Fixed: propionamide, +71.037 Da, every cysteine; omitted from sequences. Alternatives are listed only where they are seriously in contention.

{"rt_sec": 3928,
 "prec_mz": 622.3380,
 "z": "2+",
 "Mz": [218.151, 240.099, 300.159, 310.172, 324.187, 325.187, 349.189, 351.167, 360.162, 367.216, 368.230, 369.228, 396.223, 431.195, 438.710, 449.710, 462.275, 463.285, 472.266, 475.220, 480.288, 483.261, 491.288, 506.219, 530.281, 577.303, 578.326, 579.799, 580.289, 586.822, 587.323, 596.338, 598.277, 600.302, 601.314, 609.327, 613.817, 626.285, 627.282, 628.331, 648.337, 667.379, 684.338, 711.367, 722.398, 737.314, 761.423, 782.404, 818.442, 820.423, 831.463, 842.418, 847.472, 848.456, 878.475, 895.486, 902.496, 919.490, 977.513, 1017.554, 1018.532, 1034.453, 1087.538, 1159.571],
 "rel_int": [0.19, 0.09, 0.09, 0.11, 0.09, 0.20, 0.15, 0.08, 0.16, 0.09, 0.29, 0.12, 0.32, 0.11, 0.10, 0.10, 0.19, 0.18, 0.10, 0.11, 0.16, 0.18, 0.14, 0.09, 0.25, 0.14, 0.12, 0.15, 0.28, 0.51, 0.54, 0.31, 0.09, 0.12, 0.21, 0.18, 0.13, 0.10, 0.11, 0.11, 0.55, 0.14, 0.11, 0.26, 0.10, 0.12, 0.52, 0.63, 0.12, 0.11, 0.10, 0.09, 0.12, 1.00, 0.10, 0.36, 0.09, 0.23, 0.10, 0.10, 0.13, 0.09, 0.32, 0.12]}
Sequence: AIT(-18.01)GASLADIMAK
Conf.: 85%
Molecular formula: C54H94N14O17S | Calculated mass: 1242.6642 Da | Precursor error: -2.2 ppm | Intensity explained: 58% | Cleavages seen: 10 of 12 | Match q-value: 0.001 | From protein: Large ribosomal subunit protein eL24 (RPL24, P83731) | Taxon: Homo sapiens | Precursor neutral mass: 1242.661 Da
Assigned peaks: 218.151 y(2) | 325.187 b(4) | 349.189 y(3) | 360.162 int(DIM) | 368.230 a(5) | 396.223 b(5) | 431.195 int(ADIM) | 462.275 y(4) | 483.261 b(6) | 530.281 y(11)^2 | 577.303 y(5) | 578.326 b(7)-H2O | 586.822 y(12)^2 | 587.323 y(12)^2 M+1 | 596.338 b(7) | 613.817 precursor-NH3^2 | 648.337 y(6) | 667.379 b(8) | 761.423 y(7) | 782.404 b(9) | 848.456 y(8) | 895.486 b(10) | 919.490 y(9)

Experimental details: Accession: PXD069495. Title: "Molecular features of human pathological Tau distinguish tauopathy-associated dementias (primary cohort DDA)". Sampled organism(s): Homo sapiens. Sample details: material: cerebral cortex; clinical group: chronic traumatic encephalopathy; extract: sarkosyl-insoluble fraction. The protease used was trypsin. Source instrument: timsTOF Pro.